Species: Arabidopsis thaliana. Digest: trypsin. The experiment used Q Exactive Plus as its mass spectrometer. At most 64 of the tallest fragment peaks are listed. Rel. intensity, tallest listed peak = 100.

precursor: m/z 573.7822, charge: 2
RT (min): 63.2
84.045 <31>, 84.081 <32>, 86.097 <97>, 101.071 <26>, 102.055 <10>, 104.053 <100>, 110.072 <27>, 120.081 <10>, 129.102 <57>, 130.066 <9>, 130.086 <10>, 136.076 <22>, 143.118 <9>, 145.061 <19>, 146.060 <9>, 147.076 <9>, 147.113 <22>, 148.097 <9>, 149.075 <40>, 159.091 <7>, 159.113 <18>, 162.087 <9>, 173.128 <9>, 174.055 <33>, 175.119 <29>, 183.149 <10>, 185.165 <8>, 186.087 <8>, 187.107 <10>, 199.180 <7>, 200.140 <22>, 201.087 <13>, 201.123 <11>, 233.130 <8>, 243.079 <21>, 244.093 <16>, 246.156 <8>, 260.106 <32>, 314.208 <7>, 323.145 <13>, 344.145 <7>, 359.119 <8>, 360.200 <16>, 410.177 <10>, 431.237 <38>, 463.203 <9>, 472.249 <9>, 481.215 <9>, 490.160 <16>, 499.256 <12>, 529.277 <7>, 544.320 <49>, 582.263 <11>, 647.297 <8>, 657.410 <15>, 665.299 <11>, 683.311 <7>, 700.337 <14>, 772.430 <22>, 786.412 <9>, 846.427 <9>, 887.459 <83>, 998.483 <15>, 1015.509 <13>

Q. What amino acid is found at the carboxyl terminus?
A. Arginine, written R.

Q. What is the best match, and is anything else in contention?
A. MQDDIIAANR [0.99]

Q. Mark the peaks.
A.
y1+ +R	175.119
y3+ +AN	360.200
y4+ +A	431.237
y5+ +I	544.320
y6+ +I	657.410
y7+ +D	772.430
y8+ +D	887.459
y9+ +Q	1015.509
b2+ +MQ	260.106
b4+ +DD	490.160
y9-NH3+	998.483
y9-H2O++	499.256
b2-NH3+	243.079
internal AN	186.087
internal QD	244.093
internal DDI	344.145
internal QDD	359.119
Q-NH3 immonium	84.045
L/I immonium	86.097
Q immonium	101.071
M immonium	104.053

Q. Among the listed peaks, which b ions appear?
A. b2 and b4.

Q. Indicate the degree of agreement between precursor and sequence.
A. Compared with the calculated m/z (573.7822), the error amounts to -0.1 ppm.

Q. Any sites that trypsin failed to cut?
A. No.

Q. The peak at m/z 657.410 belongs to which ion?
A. m/z 657.410 represents y6+, namely the last 6 residues (IIAANR), charge 1+.